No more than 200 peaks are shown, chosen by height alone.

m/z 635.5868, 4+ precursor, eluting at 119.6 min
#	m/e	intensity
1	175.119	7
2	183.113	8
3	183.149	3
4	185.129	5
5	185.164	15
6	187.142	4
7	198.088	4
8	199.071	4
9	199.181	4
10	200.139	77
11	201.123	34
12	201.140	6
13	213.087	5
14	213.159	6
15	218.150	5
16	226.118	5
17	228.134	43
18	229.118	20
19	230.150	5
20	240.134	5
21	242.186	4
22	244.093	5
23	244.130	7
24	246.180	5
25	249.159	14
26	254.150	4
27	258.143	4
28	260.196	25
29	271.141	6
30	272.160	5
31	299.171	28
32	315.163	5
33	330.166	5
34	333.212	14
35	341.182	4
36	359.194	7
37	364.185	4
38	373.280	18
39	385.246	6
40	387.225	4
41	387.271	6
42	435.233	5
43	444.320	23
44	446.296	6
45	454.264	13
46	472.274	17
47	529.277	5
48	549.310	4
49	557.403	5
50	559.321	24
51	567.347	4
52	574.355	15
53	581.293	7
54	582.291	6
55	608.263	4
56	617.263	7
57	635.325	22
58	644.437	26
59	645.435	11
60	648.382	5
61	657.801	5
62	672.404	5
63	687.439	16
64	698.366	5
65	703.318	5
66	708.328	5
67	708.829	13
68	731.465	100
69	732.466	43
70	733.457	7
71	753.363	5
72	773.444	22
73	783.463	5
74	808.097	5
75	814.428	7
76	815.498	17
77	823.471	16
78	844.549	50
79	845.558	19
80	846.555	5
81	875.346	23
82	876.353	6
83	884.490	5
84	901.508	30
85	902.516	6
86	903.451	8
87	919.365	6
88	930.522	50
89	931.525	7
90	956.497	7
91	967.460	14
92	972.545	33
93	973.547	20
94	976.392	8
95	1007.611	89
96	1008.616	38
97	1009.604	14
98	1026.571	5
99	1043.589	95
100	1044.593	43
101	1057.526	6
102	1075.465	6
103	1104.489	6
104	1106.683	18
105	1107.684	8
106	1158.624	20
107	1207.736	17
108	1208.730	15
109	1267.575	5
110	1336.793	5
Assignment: VGSADTGRDDTKETVYISSIALLK
Estimated probability: 99%
Elemental formula: C109H183N29O40
Calculated monoisotopic mass: 2538.3177 Da
Mass error: +0.2 ppm
Cleavages seen: 15 of 23
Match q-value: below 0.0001
Protein: Ubiquitin carboxyl-terminal hydrolase RPN11 (RPN11, P43588)
Protein positions: 13-36
Protein's organism: Saccharomyces cerevisiae
Observed mass: 2538.318 Da
Assigned peaks:
ion	m/z
y2	260.20
y3	373.28
y3(2+)	187.14
y4	444.32
y5	557.40
y6	644.44
y7	731.47
y8	844.55
y9	1007.61
y10	1106.68
y11	1207.74
y12	1336.79
y14(2+)	783.46
b3	244.13
b4	315.16
b11	1075.47
y2-18	242.19
b3-18	226.12
b13-18(2+)	657.80
b14-18(2+)	708.33
b14-17(2+)	708.83
internal SIA-18	254.15
internal SIA	272.16
internal ETV	330.17
internal TKE-18	341.18
internal TKE	359.19
internal TVY	364.19
internal SIAL	385.25
y6 iso1	645.44
y7 iso1	732.47
y8 iso1	845.56
y8 iso2	846.56
y9 iso1	1008.62
y10 iso1	1107.68
y11 iso1	1208.73

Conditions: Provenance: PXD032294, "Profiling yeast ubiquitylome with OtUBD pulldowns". Organism(s): Saccharomyces cerevisiae. Recorded for this sample: material: whole cell lysate, affinity pulldown eluate; medium: YPD; time: mid-exponential phase. enzyme=trypsin. Instrument = Q Exactive.